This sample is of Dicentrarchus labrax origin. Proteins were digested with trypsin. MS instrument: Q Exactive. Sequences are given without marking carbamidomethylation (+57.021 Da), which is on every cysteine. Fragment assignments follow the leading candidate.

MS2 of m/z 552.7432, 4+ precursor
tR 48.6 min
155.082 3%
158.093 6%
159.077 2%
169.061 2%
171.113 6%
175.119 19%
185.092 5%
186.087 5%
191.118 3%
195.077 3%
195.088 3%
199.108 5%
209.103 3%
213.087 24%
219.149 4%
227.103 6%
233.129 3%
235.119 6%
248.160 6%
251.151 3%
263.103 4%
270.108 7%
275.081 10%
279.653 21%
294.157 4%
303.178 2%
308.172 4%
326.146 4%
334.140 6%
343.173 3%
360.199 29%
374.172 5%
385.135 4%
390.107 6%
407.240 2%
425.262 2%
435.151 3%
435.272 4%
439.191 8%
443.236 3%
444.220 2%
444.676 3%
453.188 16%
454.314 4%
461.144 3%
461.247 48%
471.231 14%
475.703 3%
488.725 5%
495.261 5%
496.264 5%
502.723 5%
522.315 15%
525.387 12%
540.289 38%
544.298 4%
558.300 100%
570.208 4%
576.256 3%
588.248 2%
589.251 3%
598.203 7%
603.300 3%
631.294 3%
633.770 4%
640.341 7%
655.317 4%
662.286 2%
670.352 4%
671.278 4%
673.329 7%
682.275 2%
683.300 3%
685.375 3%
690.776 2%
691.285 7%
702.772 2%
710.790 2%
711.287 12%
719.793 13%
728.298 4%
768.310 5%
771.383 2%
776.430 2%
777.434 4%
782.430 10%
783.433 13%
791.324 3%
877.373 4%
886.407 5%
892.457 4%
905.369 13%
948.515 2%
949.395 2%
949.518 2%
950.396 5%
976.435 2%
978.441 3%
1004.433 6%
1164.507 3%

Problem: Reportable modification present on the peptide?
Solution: No, none.

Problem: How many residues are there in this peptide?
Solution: 20 residues in total.

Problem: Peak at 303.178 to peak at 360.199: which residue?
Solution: Peak-to-peak difference 57.021; matches glycine (G), residue mass 57.021.

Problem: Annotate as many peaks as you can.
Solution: y1 +R 175.119, y2 +Q 303.178, y3 +G 360.199, y4 +T 461.247, y5 +P 558.300, y5^2 279.653, y6 +D 673.329, b2 +NC 275.081, b3 +D 390.107, b4 +A 461.144, b5 +H 598.203, b6 +L 711.287, b7 +G 768.310, b8 +H 905.369, b8^2 453.188, b9 +V 1004.433, b9^2 502.723, b10^2 +F 576.256, b11^2 +D 633.770, b12^2 +D 691.285, b13^2 +G 719.793, y1-17 158.093, y3-17 343.173, y4-18 443.236, y4-17 444.220, y5-18 540.289, y6-18 655.317, b8-17^2 444.676, b12-18^2 682.275, b13-18^2 710.790, a5 570.208, a8 877.373, int(GP) 155.082, int(TG) 159.077, int(LG) 171.113, int(PD-28) 185.092, int(GQ) 186.087, int(GH) 195.088, int(PT) 199.108, int(AH) 209.103, int(PD) 213.087, int(HL) 251.151, int(FD) 263.103, int(DGP) 270.108, int(GHV) 294.157, int(HLG) 308.172, int(DDGP) 385.135, int(LGHV) 407.240, int(FDDG) 435.151

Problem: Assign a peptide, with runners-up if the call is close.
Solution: NCDAHLGHVFDDGPDPTGQR
Conf.: almost certain

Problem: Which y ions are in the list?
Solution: y1, y2, y3, y4, y5 and y6.

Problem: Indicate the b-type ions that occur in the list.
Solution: b2, b3, b4, b5, b6, b7, b8, b9, b10, b11, b12 and b13.

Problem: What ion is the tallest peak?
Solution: m/z 558.300 is due to y5, that is, the last 5 residues (PTGQR), charge 1+.

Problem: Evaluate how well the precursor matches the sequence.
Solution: Against the calculated m/z of 552.7435, the error is -0.6 ppm.